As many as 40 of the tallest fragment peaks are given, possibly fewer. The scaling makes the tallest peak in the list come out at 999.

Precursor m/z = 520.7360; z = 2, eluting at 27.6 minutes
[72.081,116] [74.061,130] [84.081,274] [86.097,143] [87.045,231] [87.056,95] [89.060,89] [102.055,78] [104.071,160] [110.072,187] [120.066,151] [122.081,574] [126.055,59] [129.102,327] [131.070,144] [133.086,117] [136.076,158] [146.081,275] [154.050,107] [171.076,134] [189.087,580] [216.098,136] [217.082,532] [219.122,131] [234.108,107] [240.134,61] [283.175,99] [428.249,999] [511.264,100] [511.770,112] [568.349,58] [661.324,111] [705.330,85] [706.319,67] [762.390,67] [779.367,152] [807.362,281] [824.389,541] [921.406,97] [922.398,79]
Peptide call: SEYDRGVNT (prob. 99%)
PTMs: none | Chemical formula: C42H65N13O18 | Theoretical neutral mass: 1039.4571 Da | From protein: Proteasome subunit alpha type-5 (PSMA5, P28066) | Position in protein: 6-14 | Species: Homo sapiens | Order taken from the database: S1-E2, D4-V7
What each peak is:
mz,ion
120.066,y1
234.108,y2
661.324,y6
824.389,y7
217.082,b2
807.362,b7
921.406,b8
102.055,y1-H2O
216.098,y2-H2O
189.087,a2
779.367,a7
72.081,imm(V)
74.061,imm(T)
87.056,imm(N)
136.076,imm(Y)

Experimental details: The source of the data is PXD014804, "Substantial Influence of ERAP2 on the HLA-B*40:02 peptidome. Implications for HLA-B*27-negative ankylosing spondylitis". Sample: Homo sapiens. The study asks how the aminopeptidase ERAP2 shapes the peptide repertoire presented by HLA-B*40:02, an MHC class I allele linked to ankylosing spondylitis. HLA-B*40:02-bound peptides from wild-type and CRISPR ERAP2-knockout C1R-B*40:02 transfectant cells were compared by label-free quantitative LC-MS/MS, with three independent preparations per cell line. The sample: strain: HMy2.C1R transfected with HLA-B*40:02; material: B lymphoblastoid cells; extract: HLA class I-bound peptides (W6/32 immunoaffinity, acid elution). Enzyme: none (no digestion step). Acquisition: HCD on Q Exactive.